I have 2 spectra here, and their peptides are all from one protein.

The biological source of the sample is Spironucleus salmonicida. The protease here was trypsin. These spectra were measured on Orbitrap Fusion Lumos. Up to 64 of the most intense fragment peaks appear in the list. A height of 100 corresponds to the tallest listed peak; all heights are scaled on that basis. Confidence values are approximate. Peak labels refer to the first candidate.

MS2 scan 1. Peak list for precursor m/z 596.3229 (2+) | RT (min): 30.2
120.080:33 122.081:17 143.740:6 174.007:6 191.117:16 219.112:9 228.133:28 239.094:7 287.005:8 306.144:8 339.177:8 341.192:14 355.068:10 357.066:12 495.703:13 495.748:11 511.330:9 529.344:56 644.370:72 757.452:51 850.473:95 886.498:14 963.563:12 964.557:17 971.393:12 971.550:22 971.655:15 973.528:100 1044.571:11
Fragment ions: 120.080 (Imm-F); 191.117 (a2); 219.112 (b2); 306.144 (b3); 529.344 (y5); 644.370 (y6); 757.452 (y7); 886.498 (y8); 973.528 (y9); 1044.571 (y10)
Candidates: {"FASELDGLLAR": "confident, 99%"}

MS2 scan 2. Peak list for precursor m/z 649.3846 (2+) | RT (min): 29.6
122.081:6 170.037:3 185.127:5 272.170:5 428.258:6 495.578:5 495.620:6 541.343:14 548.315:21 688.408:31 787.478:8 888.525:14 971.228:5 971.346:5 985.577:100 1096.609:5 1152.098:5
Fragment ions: 185.127 (b2); 272.170 (y2); 428.258 (y4); 541.343 (y5); 548.315 (y10-18^2); 688.408 (y6); 787.478 (y7); 888.525 (y8); 985.577 (y9); 1096.609 (y10-17)
Candidates: {"LAQPTVFIGVPR": "confident, 99%"}

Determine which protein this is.
Long chain fatty acid CoA ligase (SS50377_17330, S5U492).

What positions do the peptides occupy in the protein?
LAQPTVFIGVPR (360-371), FASELDGLLAR (688-698).

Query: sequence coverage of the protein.
covered=23; length=735 residues; coverage=3%